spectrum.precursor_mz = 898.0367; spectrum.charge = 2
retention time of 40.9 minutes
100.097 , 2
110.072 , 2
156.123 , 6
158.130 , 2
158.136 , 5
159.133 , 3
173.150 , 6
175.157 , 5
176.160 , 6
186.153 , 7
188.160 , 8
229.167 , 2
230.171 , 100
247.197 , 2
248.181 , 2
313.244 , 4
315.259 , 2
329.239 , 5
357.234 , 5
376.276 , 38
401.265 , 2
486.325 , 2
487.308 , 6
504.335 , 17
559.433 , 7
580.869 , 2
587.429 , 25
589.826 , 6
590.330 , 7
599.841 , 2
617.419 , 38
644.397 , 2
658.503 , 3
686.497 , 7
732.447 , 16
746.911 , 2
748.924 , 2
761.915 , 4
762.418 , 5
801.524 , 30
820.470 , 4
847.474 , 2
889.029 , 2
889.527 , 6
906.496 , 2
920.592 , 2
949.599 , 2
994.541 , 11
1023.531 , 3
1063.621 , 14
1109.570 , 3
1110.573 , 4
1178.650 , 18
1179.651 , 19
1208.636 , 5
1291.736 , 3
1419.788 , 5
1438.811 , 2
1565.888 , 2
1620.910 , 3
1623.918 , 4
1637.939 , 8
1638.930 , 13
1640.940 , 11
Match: [TMT6plex]-K[TMT6plex]VDFDDIQK[TMT6plex]
Match confidence: 0.99
Elemental formula: C73[13C]12H138N15[15N]3O23; Theoretical neutral mass: 1794.0496 Da; Precursor mass error: +5.2 ppm; Share of listed intensity explained: 73%; Cleavages seen: 8 of 8; Protein's organism: Mus musculus; Observed mass: 1794.059 Da; Order not shown by the fragments: none
Peak annotations:
100.097 , 2 "none"
110.072 , 2 "none"
156.123 , 6 "none"
158.130 , 2 "none"
158.136 , 5 "none"
159.133 , 3 "none"
173.150 , 6 "none"
175.157 , 5 "none"
176.160 , 6 "none"
186.153 , 7 "none"
188.160 , 8 "none"
229.167 , 2 "none"
230.171 , 100 "cleaved tag"
247.197 , 2 "none"
248.181 , 2 "none"
313.244 , 4 "none"
315.259 , 2 "none"
329.239 , 5 "none"
357.234 , 5 "none"
376.276 , 38 "y1"
401.265 , 2 "none"
486.325 , 2 "y2-H2O"
487.308 , 6 "y2-NH3"
504.335 , 17 "y2"
559.433 , 7 "a1"
580.869 , 2 "none"
587.429 , 25 "b1"
589.826 , 6 "b6^2"
590.330 , 7 "b6^2 iso1"
599.841 , 2 "none"
617.419 , 38 "y3"
644.397 , 2 "none"
658.503 , 3 "a2"
686.497 , 7 "b2"
732.447 , 16 "y4"
746.911 , 2 "none"
748.924 , 2 "none"
761.915 , 4 "none"
762.418 , 5 "none"
801.524 , 30 "b3"
820.470 , 4 "none"
847.474 , 2 "y5"
889.029 , 2 "parent-H2O^2"
889.527 , 6 "parent-NH3^2"
906.496 , 2 "none"
920.592 , 2 "none"
949.599 , 2 "none"
994.541 , 11 "y6"
1023.531 , 3 "none"
1063.621 , 14 "b5"
1109.570 , 3 "y7"
1110.573 , 4 "y7 iso1"
1178.650 , 18 "b6"
1179.651 , 19 "b6 iso1"
1208.636 , 5 "y8"
1291.736 , 3 "b7"
1419.788 , 5 "b8"
1438.811 , 2 "none"
1565.888 , 2 "none"
1620.910 , 3 "none"
1623.918 , 4 "none"
1637.939 , 8 "none"
1638.930 , 13 "none"
1640.940 , 11 "none"

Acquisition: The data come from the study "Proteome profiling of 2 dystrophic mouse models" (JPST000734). Species of origin: Mus musculus. Experimental condition: strain: C57BL/6 background; material: tibialis anterior muscle; health: mixed: healthy and Duchenne muscular dystrophy models; time: 16 weeks of age; multiplexed genotypes: wild type, mdx, mdx52 (3 mice each); fraction: IEF fraction 50. Peptides were produced with trypsin as the protease. The mass spectrometer used was Q Exactive, with HCD as the fragmentation method.